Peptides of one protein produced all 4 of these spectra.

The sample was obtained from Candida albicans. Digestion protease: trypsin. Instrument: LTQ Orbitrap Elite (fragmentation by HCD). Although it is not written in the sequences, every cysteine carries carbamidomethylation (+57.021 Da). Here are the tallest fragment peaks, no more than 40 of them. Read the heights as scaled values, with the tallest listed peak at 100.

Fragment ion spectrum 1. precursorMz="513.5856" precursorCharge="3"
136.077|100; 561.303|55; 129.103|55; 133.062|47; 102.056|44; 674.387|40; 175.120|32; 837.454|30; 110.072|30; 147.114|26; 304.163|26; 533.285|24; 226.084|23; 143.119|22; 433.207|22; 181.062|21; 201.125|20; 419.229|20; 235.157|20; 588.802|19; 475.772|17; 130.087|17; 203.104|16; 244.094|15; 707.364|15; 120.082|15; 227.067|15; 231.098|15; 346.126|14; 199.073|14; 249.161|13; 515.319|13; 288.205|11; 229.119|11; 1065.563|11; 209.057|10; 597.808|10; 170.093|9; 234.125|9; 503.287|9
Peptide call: ENTEDLYIKEER (confidence 0.99)
Ions assigned:
175.120 → y1
304.163 → y2
433.207 → y3
561.303 → y4
674.387 → y5
837.454 → y6
419.229 → y6 2+
475.772 → y7 2+
1065.563 → y8
533.285 → y8 2+
597.808 → y9 2+
244.094 → b2
588.802 → y9-H2O 2+
226.084 → b2-H2O
227.067 → b2-NH3
102.056 → a1
201.125 → internal-DL-CO
203.104 → internal-TE-CO
229.119 → internal-DL
231.098 → internal-TE
346.126 → internal-TED
136.077 → immonium Y

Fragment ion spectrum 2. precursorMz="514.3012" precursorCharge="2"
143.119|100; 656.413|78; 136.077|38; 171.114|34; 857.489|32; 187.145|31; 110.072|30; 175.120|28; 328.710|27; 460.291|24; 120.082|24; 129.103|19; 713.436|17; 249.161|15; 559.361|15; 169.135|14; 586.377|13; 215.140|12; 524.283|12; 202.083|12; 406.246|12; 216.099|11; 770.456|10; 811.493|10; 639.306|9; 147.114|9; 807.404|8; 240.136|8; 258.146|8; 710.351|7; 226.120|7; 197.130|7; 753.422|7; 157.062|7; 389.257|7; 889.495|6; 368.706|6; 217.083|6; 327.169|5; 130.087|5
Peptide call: GISNPVATIR (confidence 0.99)
Ions assigned:
175.120 → y1
389.257 → y3
460.291 → y4
559.361 → y5
656.413 → y6
328.710 → y6 2+
770.456 → y7
857.489 → y8
171.114 → b2
258.146 → b3
240.136 → b3-H2O
143.119 → a2
169.135 → internal-PV-CO
187.145 → internal-TI-CO
197.130 → internal-PV
202.083 → internal-SN
215.140 → internal-TI

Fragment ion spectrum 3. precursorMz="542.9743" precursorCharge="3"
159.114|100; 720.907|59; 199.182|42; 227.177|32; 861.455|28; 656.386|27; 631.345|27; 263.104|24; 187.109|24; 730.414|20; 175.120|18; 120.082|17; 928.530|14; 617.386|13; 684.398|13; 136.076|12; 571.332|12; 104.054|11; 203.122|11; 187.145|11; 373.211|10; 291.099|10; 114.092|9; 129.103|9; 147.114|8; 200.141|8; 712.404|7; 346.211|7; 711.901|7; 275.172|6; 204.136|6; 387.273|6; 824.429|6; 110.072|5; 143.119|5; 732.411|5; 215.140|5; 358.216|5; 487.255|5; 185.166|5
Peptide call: SVEGIGRPVDMVIVR (confidence 0.99)
Ions assigned:
175.120 → y1
387.273 → y3
617.386 → y5
732.411 → y6
928.530 → y8
571.332 → y10 2+
656.386 → y12 2+
720.907 → y13 2+
187.109 → b2
711.901 → y13-H2O 2+
159.114 → a2
104.054 → immonium M
712.404 → y13-H2O 2+ isotope

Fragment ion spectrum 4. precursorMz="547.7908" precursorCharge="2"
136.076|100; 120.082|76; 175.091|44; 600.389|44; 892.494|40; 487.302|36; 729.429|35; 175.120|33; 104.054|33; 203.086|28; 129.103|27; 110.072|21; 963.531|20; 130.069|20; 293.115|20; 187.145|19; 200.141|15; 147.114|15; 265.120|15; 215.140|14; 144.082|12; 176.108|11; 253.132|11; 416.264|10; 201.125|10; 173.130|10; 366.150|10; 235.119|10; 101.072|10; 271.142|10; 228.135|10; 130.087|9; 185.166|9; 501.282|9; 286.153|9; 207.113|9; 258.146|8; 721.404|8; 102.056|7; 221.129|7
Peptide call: MAYEIALQR (confidence 0.99)
Ions assigned:
175.120 → y1
416.264 → y3
487.302 → y4
600.389 → y5
729.429 → y6
892.494 → y7
963.531 → y8
203.086 → b2
366.150 → b3
286.153 → y2-NH3
175.091 → a2
265.120 → internal-YE-CO
293.115 → internal-YE
101.072 → immonium Q
102.056 → immonium E
104.054 → immonium M
136.076 → immonium Y

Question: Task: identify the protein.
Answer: homoisocitrate dehydrogenase (LYS12, Q5A9D9).

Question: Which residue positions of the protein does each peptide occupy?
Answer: SVEGIGRPVDMVIVR (126-140), ENTEDLYIKEER (141-152), MAYEIALQR (180-188), GISNPVATIR (314-323).

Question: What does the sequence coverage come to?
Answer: 12% of the sequence (46 out of 376 residues).